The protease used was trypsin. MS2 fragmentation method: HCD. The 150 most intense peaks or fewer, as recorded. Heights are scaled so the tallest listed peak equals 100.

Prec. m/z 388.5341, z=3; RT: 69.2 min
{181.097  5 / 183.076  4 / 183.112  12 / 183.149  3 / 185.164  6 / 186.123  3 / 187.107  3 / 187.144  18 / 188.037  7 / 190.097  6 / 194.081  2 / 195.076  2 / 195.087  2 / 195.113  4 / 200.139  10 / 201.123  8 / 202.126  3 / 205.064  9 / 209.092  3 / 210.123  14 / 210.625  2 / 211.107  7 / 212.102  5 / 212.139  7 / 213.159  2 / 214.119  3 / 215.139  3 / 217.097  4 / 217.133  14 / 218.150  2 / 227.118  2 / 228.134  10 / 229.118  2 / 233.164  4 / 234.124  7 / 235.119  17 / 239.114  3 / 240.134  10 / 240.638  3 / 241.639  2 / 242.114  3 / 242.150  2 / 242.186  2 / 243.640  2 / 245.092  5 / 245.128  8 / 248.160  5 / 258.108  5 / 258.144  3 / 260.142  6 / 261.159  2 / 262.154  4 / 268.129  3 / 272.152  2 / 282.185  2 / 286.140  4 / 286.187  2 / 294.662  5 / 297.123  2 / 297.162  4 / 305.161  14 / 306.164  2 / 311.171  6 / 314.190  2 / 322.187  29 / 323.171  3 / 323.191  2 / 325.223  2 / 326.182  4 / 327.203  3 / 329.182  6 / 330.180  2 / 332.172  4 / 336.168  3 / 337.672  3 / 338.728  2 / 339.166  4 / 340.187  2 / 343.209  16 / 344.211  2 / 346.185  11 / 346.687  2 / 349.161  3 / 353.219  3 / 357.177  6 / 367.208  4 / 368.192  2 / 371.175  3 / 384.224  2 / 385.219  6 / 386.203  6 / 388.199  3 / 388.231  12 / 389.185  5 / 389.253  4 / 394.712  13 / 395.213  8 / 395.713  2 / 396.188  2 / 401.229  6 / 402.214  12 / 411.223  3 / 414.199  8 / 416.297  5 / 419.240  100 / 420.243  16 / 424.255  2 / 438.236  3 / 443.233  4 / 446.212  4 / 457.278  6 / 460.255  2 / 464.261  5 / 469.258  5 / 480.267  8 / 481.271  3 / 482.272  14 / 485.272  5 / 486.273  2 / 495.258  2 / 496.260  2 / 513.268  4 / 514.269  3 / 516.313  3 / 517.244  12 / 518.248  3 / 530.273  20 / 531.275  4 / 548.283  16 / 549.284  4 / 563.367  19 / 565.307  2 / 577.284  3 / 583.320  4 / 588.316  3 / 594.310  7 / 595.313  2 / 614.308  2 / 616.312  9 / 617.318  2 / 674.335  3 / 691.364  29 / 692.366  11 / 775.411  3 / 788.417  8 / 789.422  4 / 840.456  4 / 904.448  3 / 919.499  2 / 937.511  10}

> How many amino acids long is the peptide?
Residues: 10.

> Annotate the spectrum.
419.240 → y_3
322.187 → y_2
530.273 → y_4-18
548.283 → y_4
420.243 → y_3 isotope
210.123 → y_3^2+
305.161 → y_2-17
517.244 → b_5
402.214 → y_3-17
228.134 → int(AGV)
616.312 → b_6
311.171 → int(KEA-18)
386.203 → int(KEAG)
329.182 → int(KEA)
260.142 → b_2
401.229 → y_3-18
357.177 → int(EAGV)
258.108 → int(EAG)
549.284 → y_4 isotope
531.275 → y_4-18 isotope
286.140 → int(GVE)
268.129 → int(GVE-18)
775.411 → y_7
518.248 → b_5 isotope
588.316 → a_6
371.175 → b_3-18
904.448 → y_8
306.164 → y_2-17 isotope
323.191 → y_2 isotope
210.625 → y_3^2+ isotope
617.318 → b_6 isotope

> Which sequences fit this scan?
1. MKEAGVEPFR [very strong]

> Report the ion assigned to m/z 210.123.
m/z: 210.123 | Ion: y_3^2+ | Description: the last 3 residues (PFR), charge 2+